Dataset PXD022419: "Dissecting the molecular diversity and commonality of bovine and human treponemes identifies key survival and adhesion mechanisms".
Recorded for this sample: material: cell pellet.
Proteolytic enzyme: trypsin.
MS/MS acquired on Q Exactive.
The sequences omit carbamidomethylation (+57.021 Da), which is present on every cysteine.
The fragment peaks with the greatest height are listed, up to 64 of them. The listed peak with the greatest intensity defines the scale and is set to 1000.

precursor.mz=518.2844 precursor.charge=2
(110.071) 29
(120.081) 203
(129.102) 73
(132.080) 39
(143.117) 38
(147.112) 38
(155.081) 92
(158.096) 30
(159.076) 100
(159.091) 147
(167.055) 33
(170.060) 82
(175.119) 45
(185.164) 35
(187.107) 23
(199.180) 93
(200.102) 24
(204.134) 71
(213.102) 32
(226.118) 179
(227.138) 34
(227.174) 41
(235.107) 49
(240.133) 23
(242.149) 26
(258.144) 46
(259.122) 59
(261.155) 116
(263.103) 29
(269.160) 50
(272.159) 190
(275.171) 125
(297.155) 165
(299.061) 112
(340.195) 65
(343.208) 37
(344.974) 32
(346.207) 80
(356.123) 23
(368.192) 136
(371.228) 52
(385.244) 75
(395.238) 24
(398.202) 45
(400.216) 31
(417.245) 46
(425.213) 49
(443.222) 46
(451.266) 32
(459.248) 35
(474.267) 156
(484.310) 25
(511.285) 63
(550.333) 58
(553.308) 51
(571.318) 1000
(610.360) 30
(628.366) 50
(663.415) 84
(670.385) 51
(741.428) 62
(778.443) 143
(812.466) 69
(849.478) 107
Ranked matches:
- WADLVIYR, 90%
Chemical formula: C50H74N12O12
Calculated mass: 1034.5549 Da
Error: -0.6 ppm
Matched intensity: 12%
Bond coverage: 6 of 7
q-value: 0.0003
Protein: Restriction endonuclease type IV Mrr domain-containing protein (HMPREF9195_00396, A0AA87TFM8)
Protein positions: 372-379
Measured neutral mass: 1034.554 Da
Order taken from the database: I6-Y7
Fragment assignments: 159.091 [immonium W], 175.119 [y1], 451.266 [y3], 550.333 [y4], 663.415 [y5], 778.443 [y6], 849.478 [y7]
Looks chimeric with: SALLVSGIAAVPGAAAGK/3 at m/z 518.31, with 147.112 [y1], 159.076 [b2], 204.134 [y2], 272.159 [b3], 275.171 [y3], 346.207 [y4], 385.244 [b4], 417.245 [y5], 474.267 [y6], 484.310 [b5], 571.318 [y7], 628.366 [b7], 670.385 [y8], 741.428 [y9]